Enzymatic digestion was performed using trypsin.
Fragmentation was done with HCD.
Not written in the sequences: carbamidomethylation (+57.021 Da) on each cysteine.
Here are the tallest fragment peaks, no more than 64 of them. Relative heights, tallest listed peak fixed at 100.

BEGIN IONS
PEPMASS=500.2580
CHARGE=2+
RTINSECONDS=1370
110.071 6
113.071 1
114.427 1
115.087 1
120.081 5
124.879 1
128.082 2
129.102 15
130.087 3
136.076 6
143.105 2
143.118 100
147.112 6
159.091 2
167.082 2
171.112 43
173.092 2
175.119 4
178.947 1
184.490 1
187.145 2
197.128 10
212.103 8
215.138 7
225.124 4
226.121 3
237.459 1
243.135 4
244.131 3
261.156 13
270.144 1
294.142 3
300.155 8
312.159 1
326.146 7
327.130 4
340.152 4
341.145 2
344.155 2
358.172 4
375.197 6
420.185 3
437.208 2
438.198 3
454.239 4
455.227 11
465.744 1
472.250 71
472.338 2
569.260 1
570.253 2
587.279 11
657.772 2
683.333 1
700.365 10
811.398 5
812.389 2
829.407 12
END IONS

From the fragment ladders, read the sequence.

Taking the precursor at m/z 500.2580 with its charge of 2+, we get a neutral mass of 998.501 Da.

y series (read from the C-terminus; start 19.018, water plus a proton):
y1 147.112: +128.094 = K
y2 261.156: +114.044 = N
y3 375.197: +114.041 = N
y4 472.250: +97.053 = P
y5 587.279: +115.029 = D
y6 700.365: +113.086 = L/I
y7 829.407: +129.042 = E
The whole peptide (MH+) lies 170.10 above the last y ion, matching a gap that fits A + V, or G + L/I (order open)

b series, reading in from the N-terminus, initial value a proton (1.007):
b2 171.112: +170.105 = a gap that fits A + V, or G + L/I (order open)
b3 300.155: +129.043 = E

So far the sequence reads {170.105}ELDPNNK, with masses in place of the unread parts. L is written for L/I.

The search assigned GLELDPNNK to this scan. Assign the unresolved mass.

GL weighs 170.106, for the gap of 170.105.
Whole peptide: calculated 998.503 Da, measured 998.501.

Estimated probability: 0.99
Marked peaks: a2 143.12 | y4 472.25 | b2 171.11 | y1-H2O 129.10 | y2 261.16 | y7 829.41 | y4-NH3 455.23 | y5 587.28 | y6 700.37 | b3 300.16 | int. PN 212.10 | int. PNN 326.15 | int. LE-CO 215.14 | y1 147.11 | y3 375.20 | y7-H2O 811.40 | int. LE-H2O 225.12 | y4-H2O 454.24 | int. DPN 327.13 | y3-NH3 358.17 | int. LE 243.14 | y1-NH3 130.09 | y2-NH3 244.13 | y5++ 294.14 | y5-NH3 570.25 | y6-NH3 683.33 | y5-H2O 569.26